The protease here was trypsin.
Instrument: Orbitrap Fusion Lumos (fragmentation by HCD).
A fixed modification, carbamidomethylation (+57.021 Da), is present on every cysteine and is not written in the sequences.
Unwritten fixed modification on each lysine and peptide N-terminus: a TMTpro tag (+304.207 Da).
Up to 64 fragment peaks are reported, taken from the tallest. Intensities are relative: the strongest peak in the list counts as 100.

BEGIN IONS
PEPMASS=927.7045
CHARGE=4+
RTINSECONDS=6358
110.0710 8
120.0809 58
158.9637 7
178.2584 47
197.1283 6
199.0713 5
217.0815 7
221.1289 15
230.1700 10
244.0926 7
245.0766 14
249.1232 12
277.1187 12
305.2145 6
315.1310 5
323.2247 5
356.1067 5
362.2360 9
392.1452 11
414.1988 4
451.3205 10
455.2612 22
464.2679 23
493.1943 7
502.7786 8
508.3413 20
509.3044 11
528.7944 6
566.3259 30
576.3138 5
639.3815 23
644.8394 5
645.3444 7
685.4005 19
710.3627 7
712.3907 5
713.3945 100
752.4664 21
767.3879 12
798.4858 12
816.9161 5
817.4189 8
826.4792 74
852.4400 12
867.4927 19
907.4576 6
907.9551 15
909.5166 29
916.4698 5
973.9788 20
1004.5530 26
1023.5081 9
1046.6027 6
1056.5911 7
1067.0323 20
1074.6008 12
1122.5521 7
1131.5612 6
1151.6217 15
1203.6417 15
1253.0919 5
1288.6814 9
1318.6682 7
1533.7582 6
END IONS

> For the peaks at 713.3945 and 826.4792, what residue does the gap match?
Between the peaks lies a gap of 113.0847, matching leucine or isoleucine (L/I), for which the residue mass is 113.0841.

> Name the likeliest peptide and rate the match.
GFGFITFEDEQSVDQAVNMHFHDIMGK (good, 90%)

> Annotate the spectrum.
| m/z | ion |
|---|---|
| 110.0710 | immonium H |
| 120.0809 | immonium F |
| 217.0815 | int ED-28 |
| 221.1289 | int TF-28 |
| 244.0926 | int DQ |
| 245.0766 | int ED |
| 249.1232 | int TF |
| 277.1187 | int FE |
| 305.2145 | tag ion |
| 315.1310 | int DQA |
| 362.2360 | b1 |
| 392.1452 | int FED |
| 414.1988 | int VDQA |
| 451.3205 | y1 |
| 493.1943 | int TFED |
| 502.7786 | y6(2+) |
| 508.3413 | y2 |
| 509.3044 | b2 |
| 566.3259 | b3 |
| 576.3138 | y7(2+) |
| 639.3815 | y3 |
| 644.8394 | y8(2+) |
| 645.3444 | y8(2+) isotope |
| 685.4005 | a4 |
| 710.3627 | y9(2+) |
| 713.3945 | b4 |
| 752.4664 | y4 |
| 767.3879 | y10(2+) |
| 798.4858 | a5 |
| 816.9161 | y11(2+) |
| 817.4189 | y11(2+) isotope |
| 826.4792 | b5 |
| 852.4400 | y12(2+) |
| 867.4927 | y5 |
| 907.4576 | y13-18(2+) |
| 907.9551 | y13-17(2+) |
| 909.5166 | b6-18 |
| 916.4698 | y13(2+) |
| 973.9788 | y14(2+) |
| 1004.5530 | y6 |
| 1023.5081 | y15(2+) |
| 1046.6027 | a7 |
| 1056.5911 | b7-18 |
| 1067.0323 | y16(2+) |
| 1074.6008 | b7 |
| 1122.5521 | y17-17(2+) |
| 1151.6217 | y7 |
| 1203.6417 | b8 |
| 1253.0919 | y19(2+) |
| 1288.6814 | y8 |
| 1318.6682 | b9 |
| 1533.7582 | y10 |

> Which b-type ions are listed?
b1, b2, b3, b4, b5, b7, b8 and b9.

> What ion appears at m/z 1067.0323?
Ion: y16(2+). m/z: 1067.0323. Corresponds to the last 16 residues (SVDQAVNMHFHDIMGK), charge 2+.